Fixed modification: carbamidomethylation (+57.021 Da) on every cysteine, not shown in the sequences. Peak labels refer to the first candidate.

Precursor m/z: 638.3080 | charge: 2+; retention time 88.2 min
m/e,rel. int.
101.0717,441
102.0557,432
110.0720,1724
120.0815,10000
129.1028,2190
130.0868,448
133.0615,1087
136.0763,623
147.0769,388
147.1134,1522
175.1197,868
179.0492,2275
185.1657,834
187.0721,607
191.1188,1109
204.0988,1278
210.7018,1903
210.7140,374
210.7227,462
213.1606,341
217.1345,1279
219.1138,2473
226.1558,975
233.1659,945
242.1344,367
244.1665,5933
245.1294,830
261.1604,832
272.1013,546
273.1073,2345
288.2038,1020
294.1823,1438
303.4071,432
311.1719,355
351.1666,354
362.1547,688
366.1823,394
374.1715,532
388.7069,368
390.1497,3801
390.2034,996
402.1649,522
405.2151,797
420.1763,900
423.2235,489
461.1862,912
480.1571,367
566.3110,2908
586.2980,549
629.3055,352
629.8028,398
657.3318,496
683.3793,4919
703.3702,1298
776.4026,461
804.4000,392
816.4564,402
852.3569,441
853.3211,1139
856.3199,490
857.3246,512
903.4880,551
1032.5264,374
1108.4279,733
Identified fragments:
101.0717 a1
102.0557 imm. E
110.0720 imm. H
120.0815 imm. F
175.1197 y1
566.3110 y4
629.3055 parent-H2O 2+
629.8028 parent-NH3 2+
703.3702 y5
816.4564 y6
903.4880 y7
1032.5264 y8
Possible identities:
* QDESIHPFFR, high, 90%
Molecular formula: C58H82N16O17
Monoisotopic mass: 1274.6044 Da
Precursor mass error: -2.3 ppm
Matched intensity: 26%
Backbone bonds with an ion: 6 of 9
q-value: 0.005
Protein match: Endonuclease (EndoG, Q7JXB9)
Organism: Drosophila melanogaster
Observed mass: 1274.601 Da
Order not shown by the fragments: Q1-D2, P7-F9

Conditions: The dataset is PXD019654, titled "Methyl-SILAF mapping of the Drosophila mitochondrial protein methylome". This sample is of Drosophila melanogaster origin. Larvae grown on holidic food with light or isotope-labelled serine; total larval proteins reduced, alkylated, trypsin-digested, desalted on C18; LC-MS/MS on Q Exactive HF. Proteolysis: trypsin. Fragmented by HCD.